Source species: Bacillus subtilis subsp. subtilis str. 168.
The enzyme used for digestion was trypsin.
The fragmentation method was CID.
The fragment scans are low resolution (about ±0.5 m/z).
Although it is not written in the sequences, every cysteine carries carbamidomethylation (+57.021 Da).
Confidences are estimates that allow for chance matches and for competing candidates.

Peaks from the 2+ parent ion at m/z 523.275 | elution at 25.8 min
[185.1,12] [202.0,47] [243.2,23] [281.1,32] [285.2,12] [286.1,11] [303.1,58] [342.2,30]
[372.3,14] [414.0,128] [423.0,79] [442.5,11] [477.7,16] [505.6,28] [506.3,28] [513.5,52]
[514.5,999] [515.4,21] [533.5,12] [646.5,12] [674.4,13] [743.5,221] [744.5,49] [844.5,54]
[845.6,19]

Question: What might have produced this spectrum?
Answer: SNTPINMIR
Estimated probability: 99%

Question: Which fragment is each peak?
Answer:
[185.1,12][unknown] [202.0,47][b2] [243.2,23][unknown] [281.1,32][unknown] [285.2,12][unknown] [286.1,11][unknown] [303.1,58][b3] [342.2,30][unknown]
[372.3,14][unknown] [414.0,128][y7-H2O 2+] [423.0,79][y7 2+] [442.5,11][unknown] [477.7,16][unknown] [505.6,28][unknown] [506.3,28][unknown] [513.5,52][b5]
[514.5,999][p-H2O 2+] [515.4,21][unknown] [533.5,12][unknown] [646.5,12][unknown] [674.4,13][unknown] [743.5,221][y6] [744.5,49][y6 isotope] [844.5,54][y7]
[845.6,19][y7 isotope]

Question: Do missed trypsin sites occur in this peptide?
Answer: Missed sites: 0.

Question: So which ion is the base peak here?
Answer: m/z 514.5 is identified as p-H2O 2+, representing the whole peptide after loss of water.